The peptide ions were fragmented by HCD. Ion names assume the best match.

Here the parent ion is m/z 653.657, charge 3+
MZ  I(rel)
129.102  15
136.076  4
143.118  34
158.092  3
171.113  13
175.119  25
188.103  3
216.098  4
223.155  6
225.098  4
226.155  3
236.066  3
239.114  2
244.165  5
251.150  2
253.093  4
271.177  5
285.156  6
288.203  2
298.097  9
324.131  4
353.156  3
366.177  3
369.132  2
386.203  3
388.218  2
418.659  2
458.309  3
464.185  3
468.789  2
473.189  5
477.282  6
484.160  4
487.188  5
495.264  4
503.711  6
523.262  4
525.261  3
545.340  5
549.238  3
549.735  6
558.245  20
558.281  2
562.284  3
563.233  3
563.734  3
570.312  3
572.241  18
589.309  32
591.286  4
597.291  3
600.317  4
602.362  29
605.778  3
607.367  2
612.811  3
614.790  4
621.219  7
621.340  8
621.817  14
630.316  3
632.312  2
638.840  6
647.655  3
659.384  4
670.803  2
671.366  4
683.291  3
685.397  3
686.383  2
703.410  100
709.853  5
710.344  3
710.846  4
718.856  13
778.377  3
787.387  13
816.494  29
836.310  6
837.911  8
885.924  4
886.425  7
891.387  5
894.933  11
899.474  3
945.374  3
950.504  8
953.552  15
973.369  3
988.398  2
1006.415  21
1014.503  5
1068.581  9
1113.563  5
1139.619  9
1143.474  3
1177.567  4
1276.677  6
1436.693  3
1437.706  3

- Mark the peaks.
  175.119 is y1 +R, 288.203 is y2 +L, 458.309 is y4 +GL, 545.340 is y5 +S, 602.362 is y6 +G, 703.410 is y7 +T, 816.494 is y8 +I, 953.552 is y9 +H, 477.282 is y9²⁺, 1068.581 is y10 +D, 1139.619 is y11 +A, 570.312 is y11²⁺, 1276.677 is y12 +H, 638.840 is y12²⁺, 1436.693 is y13 +C[+57.0215], 718.856 is y13²⁺, 787.387 is y14²⁺ +H, 837.911 is y15²⁺ +T, 894.933 is y16²⁺ +N, 171.113 is b2 +AV, 285.156 is b3 +N, 386.203 is b4 +T, 523.262 is b5 +H, 683.291 is b6 +C[+57.0215], 891.387 is b8 +HA, 1006.415 is b9 +D, 503.711 is b9²⁺, 1143.474 is b10 +H, 572.241 is b10²⁺, 158.092 is y1-NH3, 271.177 is y2-NH3, 685.397 is y7-H2O, 686.383 is y7-NH3, 709.853 is y13-H2O²⁺, 710.344 is y13-NH3²⁺, 778.377 is y14-H2O²⁺, 885.924 is y16-H2O²⁺, 886.425 is y16-NH3²⁺, 988.398 is b9-H2O, 563.233 is b10-H2O²⁺, 143.118 is a2, 495.264 is a5, 647.655 is precursor-H2O³⁺, 188.103 is internal NT-CO, 216.098 is internal NT, 223.155 is internal HI-CO, 225.098 is internal DH-CO, 239.114 is internal TH, 251.150 is internal HI, 253.093 is internal DH, 298.097 is internal HC[+57.0215], 324.131 is internal HAD, 353.156 is internal NTH, 366.177 is internal DHI, 369.132 is internal C[+57.0215]HA, 484.160 is internal C[+57.0215]HAD, 563.734 is b10-H2O²⁺ M+1, 710.846 is y13-NH3²⁺ M+1, 1437.706 is y13 M+1

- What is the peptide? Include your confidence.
  AVNTHC[+57.0215]HADHITGSGLLR
Chance of being right: 0.99
Alternatives: none